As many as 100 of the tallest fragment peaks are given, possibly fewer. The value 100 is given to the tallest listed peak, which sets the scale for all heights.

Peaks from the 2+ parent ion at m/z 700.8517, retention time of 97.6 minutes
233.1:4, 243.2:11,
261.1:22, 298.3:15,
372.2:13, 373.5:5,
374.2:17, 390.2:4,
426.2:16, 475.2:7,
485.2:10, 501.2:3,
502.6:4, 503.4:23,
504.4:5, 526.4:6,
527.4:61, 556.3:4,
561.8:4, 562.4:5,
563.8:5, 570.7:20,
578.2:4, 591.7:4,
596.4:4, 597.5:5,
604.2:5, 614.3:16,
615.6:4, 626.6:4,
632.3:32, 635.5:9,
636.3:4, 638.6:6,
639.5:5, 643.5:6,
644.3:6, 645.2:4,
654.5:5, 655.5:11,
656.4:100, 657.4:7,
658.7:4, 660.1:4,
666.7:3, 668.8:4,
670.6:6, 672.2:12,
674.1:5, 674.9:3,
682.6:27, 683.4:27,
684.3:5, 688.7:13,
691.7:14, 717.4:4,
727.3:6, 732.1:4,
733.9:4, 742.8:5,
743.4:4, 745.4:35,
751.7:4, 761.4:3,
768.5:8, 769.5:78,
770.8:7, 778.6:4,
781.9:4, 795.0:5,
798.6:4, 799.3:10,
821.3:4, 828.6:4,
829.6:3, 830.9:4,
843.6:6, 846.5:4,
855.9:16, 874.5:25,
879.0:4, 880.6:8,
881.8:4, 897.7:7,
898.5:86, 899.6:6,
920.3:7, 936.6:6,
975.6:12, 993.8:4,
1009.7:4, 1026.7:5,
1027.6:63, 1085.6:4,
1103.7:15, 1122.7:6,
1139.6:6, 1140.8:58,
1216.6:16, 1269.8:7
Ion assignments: 233.1 is a2+, 243.2 is b2-H2O+, 261.1 is b2+, 298.3 is y2+, 374.2 is b3+, 426.2 is y3+, 475.2 is a4+, 485.2 is b4-H2O+, 503.4 is b4+, 504.4 is b4+ isotope, 527.4 is y4+, 570.7 is y9++, 614.3 is b5-H2O+, 632.3 is b5+, 635.5 is y10++, 656.4 is y5+, 657.4 is y5+ isotope, 691.7 is parent-H2O++, 745.4 is b6+, 769.5 is y6+, 846.5 is a7+, 874.5 is b7+, 898.5 is y7+, 899.6 is y7+ isotope, 975.6 is b8+, 1009.7 is y8-H2O+, 1027.6 is y8+, 1085.6 is b9-H2O+, 1103.7 is b9+, 1122.7 is y9-H2O+, 1140.8 is y9+, 1216.6 is b10+
Ranked matches:
  MELEEIETQLR(+10.01)	99%
Precursor mass error: -0.3 ppm | Explained intensity: 66% | Cleavages seen: 10 of 10 | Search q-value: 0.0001 | Protein match: D-alanine--D-alanyl carrier protein ligase (dltA, A6QFE3) | Measured neutral mass: 1399.689 Da | Stretches of unproven order: none

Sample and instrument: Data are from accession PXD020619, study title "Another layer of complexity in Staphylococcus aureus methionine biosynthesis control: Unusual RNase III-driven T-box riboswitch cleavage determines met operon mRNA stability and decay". organism=Staphylococcus aureus subsp. aureus str. Newman. Peptides were produced with trypsin as the protease. The data were collected using CID fragmentation. The fragment scans are low resolution (about ±0.5 m/z).